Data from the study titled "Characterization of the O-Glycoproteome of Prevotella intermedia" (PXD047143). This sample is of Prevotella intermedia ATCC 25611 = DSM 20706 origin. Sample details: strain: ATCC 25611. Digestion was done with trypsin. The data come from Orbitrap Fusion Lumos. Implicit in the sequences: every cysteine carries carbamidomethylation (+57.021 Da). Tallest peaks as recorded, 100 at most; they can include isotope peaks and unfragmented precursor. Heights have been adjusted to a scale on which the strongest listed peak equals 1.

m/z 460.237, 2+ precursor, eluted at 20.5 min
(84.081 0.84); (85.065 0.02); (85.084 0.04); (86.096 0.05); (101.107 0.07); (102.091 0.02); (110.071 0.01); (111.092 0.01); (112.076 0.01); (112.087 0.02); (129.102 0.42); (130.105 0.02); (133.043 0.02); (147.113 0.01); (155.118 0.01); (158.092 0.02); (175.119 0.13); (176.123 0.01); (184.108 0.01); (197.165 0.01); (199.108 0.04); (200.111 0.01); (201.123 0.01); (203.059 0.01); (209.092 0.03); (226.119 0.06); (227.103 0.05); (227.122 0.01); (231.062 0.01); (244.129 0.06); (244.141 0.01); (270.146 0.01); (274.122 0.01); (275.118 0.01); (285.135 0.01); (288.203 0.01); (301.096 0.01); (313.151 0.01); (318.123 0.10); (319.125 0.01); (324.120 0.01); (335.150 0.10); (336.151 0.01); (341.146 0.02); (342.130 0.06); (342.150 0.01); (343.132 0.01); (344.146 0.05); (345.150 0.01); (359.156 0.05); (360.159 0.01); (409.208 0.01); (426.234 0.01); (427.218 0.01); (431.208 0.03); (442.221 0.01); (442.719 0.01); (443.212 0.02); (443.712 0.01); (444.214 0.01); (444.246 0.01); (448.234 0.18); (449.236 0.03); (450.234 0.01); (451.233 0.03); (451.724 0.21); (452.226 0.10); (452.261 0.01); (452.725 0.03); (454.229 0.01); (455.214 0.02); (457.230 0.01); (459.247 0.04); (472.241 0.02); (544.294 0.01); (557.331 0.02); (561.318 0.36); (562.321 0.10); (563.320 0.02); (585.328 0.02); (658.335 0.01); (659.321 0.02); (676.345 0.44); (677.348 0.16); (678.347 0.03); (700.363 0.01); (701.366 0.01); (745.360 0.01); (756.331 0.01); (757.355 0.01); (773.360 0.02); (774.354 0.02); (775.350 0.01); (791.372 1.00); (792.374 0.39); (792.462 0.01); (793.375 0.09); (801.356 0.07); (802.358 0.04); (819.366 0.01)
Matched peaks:
* 175.119 = y1+
* 335.150 = y2+
* 448.234 = y3+
* 561.318 = y4+
* 676.345 = y5+
* 791.372 = y6+
* 244.129 = b2+
* 359.156 = b3+
* 472.241 = b4+
* 585.328 = b5+
* 745.360 = b6+
* 158.092 = y1-NH3+
* 318.123 = y2-NH3+
* 431.208 = y3-NH3+
* 544.294 = y4-NH3+
* 658.335 = y5-H2O+
* 659.321 = y5-NH3+
* 773.360 = y6-H2O+
* 226.119 = b2-H2O+
* 227.103 = b2-NH3+
* 341.146 = b3-H2O+
* 342.130 = b3-NH3+
* 454.229 = b4-H2O+
* 455.214 = b4-NH3+
* 101.107 = a1+
* 444.246 = a4+
* 557.331 = a5+
* 451.233 = parent-H2O++
* 451.724 = parent-NH3++
* 231.062 = internal DD
* 274.122 = internal IC
* 344.146 = internal DDL
* 457.230 = internal DDLI
* 84.081 = immonium K-NH3
* 86.096 = immonium L/I
* 112.087 = immonium R-NH3
* 133.043 = immonium C(cam)
* 85.084 = immonium K-NH3 isotope
* 176.123 = y1+ isotope
* 227.122 = b2-H2O+ isotope
* 319.125 = y2-NH3+ isotope
* 336.151 = y2+ isotope
* 342.150 = b3-H2O+ isotope
* 343.132 = b3-NH3+ isotope
* 345.150 = internal DDL isotope
* 360.159 = b3+ isotope
* 449.236 = y3+ isotope
* 452.226 = parent-NH3++ isotope
* 452.725 = parent-NH3++ 2nd isotope
* 562.321 = y4+ isotope
* 563.320 = y4+ 2nd isotope
* 677.348 = y5+ isotope
* 678.347 = y5+ 2nd isotope
* 792.374 = y6+ isotope
* 793.375 = y6+ 2nd isotope
Call: KDDLICR, probability 99%
Modifications: only the fixed ones; Chemical formula: C37H66N12O13S; Intensity explained: 83%; From protein: DNA-directed RNA polymerase subunit beta' (rpoC, A0A2G9IHY2); Precursor neutral mass: 918.459 Da